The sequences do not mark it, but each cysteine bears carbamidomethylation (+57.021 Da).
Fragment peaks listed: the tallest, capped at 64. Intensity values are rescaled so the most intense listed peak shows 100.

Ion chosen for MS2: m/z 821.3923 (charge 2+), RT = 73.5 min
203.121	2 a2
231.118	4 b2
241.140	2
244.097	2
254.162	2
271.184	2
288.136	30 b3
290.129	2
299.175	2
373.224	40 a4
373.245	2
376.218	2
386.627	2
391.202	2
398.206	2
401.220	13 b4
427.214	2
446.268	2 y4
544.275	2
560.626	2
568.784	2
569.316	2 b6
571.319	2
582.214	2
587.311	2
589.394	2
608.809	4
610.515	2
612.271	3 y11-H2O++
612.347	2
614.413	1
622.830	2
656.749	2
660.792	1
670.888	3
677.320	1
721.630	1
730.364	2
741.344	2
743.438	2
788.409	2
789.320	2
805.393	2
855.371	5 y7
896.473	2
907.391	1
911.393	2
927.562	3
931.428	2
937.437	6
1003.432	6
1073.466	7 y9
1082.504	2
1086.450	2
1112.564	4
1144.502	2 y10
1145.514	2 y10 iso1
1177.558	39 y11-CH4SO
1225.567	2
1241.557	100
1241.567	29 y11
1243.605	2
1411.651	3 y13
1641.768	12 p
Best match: MVGIPAAFDM(ox)M(ox)LTGR
P(correct): 0.99
Modifications: oxidation on M10 and oxidation on M11
Molecular formula: C70H116N18O21S3
Precursor mass error: -1.5 ppm
Cleavages seen: 7 of 14
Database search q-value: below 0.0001
From protein: enoyl-CoA hydratase (HADHA, A0A3Q1NDR1)
Protein positions: 199-213
Neutral mass: 1640.770 Da
Residues whose order the peaks leave open: M1-V2, A7-F8, D9-M11, L12-R15

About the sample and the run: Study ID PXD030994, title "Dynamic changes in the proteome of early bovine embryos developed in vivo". Source species: Bos taurus. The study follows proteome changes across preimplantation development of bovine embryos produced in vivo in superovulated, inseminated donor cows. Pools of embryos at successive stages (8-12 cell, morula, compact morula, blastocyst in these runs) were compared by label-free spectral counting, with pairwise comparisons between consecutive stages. Enzyme: trypsin. Instrument used: timsTOF Pro.